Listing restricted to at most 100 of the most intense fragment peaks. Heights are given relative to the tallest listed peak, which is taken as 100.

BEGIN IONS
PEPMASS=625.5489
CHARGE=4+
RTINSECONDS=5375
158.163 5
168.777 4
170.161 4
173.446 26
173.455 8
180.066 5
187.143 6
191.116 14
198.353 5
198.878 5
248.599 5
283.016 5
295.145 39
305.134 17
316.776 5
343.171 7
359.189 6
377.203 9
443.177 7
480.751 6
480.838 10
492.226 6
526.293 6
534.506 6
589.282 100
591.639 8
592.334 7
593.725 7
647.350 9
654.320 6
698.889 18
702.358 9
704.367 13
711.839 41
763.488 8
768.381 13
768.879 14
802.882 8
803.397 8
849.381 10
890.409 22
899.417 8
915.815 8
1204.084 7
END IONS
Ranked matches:
  AFDEKLFTFHADIC(+58.01)TLPDTEK (90%)
Molecular formula: C113H167N25O37S
Theoretical neutral mass: 2498.1675 Da
Precursor mass error: -0.4 ppm
Explained intensity: 58%
Bonds covered: 8 of 20
Residues the ladder does not order: A1-L6, F7-A11, C14-T15, T19-K21
Fragment assignments: [(191.116, "a2+"), (295.145, "y5++"), (343.171, "y6-NH3++"), (359.189, "y3-H2O+"), (377.203, "y3+"), (443.177, "int(PDTE)"), (492.226, "y4+"), (589.282, "y5+"), (654.320, "b11++"), (702.358, "y6+"), (704.367, "b6+"), (711.839, "b12++"), (768.381, "b13++"), (768.879, "b13++ M+1"), (890.409, "b15-H2O++"), (899.417, "b15++")]

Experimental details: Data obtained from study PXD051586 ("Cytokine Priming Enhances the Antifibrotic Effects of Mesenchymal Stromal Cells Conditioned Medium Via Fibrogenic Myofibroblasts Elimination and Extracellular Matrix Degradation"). Source species: Homo sapiens. Sample conditions: strain: adipose-derived mesenchymal stromal cells; material: conditioned medium; treatment: none (resting); extract: proteins retained on 3 kDa filter. The enzyme used for digestion was trypsin. Instrument: Orbitrap Fusion.